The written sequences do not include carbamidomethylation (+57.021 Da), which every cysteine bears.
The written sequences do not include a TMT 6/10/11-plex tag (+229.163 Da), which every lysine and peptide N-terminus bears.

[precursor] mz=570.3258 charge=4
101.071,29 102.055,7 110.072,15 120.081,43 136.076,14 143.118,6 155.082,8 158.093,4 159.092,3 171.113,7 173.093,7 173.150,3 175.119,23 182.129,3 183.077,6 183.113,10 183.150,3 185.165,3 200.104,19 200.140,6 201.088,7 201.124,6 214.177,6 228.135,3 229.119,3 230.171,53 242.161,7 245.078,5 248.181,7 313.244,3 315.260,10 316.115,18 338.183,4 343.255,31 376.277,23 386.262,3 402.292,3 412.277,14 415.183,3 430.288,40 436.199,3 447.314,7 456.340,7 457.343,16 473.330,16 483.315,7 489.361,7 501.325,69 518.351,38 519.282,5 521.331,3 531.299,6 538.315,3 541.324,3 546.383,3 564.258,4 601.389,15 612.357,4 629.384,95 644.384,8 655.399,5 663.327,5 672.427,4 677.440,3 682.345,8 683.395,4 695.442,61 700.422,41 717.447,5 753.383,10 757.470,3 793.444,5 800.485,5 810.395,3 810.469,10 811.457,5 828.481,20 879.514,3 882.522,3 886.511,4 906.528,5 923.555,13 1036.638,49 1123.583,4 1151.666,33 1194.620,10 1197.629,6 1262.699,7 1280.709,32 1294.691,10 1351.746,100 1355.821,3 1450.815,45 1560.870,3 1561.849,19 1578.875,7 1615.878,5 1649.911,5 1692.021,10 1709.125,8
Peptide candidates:
  LSAQAQVAEDILDKYR (99%)
Modifications: only the fixed ones | Formula: C95[13C]8H170N24[15N]2O31 | Precursor error: +0.3 ppm | Measured neutral mass: 2277.274 Da
Peaks accounted for:
101.07 imm Q
102.06 imm E
136.08 imm Y
143.12 int VA-CO
158.09 y1-NH3
171.11 int VA
173.09 int AE-CO
175.12 y1
183.08 int AE-H2O
200.10 int AQ
200.14 int QV-CO
201.09 int AE
201.12 int DI-CO
228.14 int QV
229.12 int DI
230.17 intact tag
245.08 int ED
315.26 a1
316.12 int AED
338.18 y2
343.26 b1
402.29 a2
412.28 b2-H2O
415.18 int VAED
430.29 b2
473.33 a3
483.32 b3-H2O
501.33 b3
521.33 int KY
601.39 a4
612.36 b4-NH3
629.38 b4
672.43 a5
683.40 b5-NH3
695.44 y3
700.42 b5
793.44 y4-NH3
800.49 a6
810.47 y4
811.46 b6-NH3
828.48 b6
906.53 y5-NH3
923.56 y5
1036.64 y6
1151.67 y7
1262.70 y8-H2O
1280.71 y8
1351.75 y9
1450.82 y10
1560.87 y11-H2O
1561.85 y11-NH3
1578.88 y11
1649.91 y12

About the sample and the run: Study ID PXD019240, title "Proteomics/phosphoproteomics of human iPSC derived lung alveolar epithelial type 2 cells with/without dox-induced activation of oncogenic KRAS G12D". The sample material stems from Homo sapiens. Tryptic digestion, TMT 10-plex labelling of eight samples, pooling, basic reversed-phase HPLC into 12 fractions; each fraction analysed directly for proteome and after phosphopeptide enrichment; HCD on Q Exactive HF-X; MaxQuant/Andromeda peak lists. Recorded for this sample: strain: iPSC line with NKX2-1 GFP and SFTPC tdTomato reporters; material: iPSC-derived alveolar epithelial type 2 cells; genotype: doxycycline-inducible KRAS G12D in AAVS1; extract: whole proteome; tmt mix: doxycycline vs vehicle. Digest: trypsin. Acquired on Q Exactive HF-X. Multiply charged fragments may be listed at their singly charged m/z, since the data were charge-deconvoluted.